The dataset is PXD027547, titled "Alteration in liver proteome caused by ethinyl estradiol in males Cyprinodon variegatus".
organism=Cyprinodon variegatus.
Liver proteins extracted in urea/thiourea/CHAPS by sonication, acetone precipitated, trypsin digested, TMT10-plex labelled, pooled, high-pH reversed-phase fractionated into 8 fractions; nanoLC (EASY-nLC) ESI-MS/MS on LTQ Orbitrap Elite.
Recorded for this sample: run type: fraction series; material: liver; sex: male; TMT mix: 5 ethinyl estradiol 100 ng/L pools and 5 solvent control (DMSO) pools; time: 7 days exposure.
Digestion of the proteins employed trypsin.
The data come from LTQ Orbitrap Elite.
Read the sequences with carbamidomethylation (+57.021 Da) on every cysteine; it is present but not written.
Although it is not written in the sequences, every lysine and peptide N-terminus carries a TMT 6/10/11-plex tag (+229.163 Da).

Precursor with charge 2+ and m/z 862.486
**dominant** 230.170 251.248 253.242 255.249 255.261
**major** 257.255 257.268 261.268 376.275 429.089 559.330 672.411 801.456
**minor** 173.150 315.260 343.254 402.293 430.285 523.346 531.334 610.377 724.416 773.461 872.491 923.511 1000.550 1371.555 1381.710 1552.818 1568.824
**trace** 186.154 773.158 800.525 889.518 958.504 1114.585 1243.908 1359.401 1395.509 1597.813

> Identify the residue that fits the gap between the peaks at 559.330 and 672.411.
The residue matching the gap of 113.081 is leucine or isoleucine (L/I), residue mass 113.084.

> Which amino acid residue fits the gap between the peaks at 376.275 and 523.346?
The two peaks differ by 147.071; this matches phenylalanine (F), residue mass 147.068.

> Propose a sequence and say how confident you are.
LSEIEAQNSFK
Match confidence: 0.99

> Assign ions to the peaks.
230.170 cleaved tag | 315.260 a1 | 343.254 b1 | 376.275 y1 | 402.293 a2 | 430.285 b2 | 523.346 y2 | 531.334 a3 | 559.330 b3 | 610.377 y3 | 672.411 b4 | 724.416 y4 | 773.461 a5 | 801.456 b5 | 872.491 b6 | 923.511 y6 | 1000.550 b7 | 1114.585 b8 | 1381.710 y10

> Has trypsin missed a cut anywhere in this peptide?
Zero missed sites.

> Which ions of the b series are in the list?
b1, b2, b3, b4, b5, b6, b7 and b8.

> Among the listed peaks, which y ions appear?
y1, y2, y3, y4, y6 and y10.

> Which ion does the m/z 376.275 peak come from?
The ion at m/z 376.275 is y1, corresponding to the last residue (K), charge 1+.